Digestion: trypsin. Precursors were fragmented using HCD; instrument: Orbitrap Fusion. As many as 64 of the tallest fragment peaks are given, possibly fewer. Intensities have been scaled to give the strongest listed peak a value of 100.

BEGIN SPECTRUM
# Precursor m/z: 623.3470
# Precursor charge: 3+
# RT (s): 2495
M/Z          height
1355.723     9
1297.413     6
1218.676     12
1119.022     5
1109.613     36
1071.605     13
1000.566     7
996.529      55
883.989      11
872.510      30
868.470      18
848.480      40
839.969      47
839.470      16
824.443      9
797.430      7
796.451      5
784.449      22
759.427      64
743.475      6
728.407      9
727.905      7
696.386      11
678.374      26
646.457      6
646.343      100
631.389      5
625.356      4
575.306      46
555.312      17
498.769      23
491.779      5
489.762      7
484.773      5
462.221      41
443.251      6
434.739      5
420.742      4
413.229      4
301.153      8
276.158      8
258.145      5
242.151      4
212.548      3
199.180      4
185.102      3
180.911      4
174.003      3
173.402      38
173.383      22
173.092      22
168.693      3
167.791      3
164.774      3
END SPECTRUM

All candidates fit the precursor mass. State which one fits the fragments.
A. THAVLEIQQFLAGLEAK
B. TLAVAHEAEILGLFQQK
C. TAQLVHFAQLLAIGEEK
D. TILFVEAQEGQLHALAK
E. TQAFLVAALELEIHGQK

C

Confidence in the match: firm
Labelled peaks: b(2)+ 173.092, QL internal 242.151, y(2)-H2O+ 258.145, y(2)+ 276.158, b(3)+ 301.153, b(8)++ 434.739, y(4)+ 462.221, b(9)-H2O++ 489.762, y(9)-H2O++ 491.779, b(9)++ 498.769, b(10)++ 555.312, y(5)+ 575.306, y(6)+ 646.343, y(12)++ 678.374, y(13)++ 727.905, y(13)++ M+1 728.407, y(7)+ 759.427, y(14)++ 784.449, b(7)+ 797.430, y(15)-H2O++ 839.470, y(15)-NH3++ 839.969, y(15)++ 848.480, b(8)+ 868.470, y(8)+ 872.510, y(16)++ 883.989, b(9)+ 996.529, y(9)+ 1000.566, y(10)+ 1071.605, b(10)+ 1109.613, y(11)+ 1218.676, y(12)+ 1355.723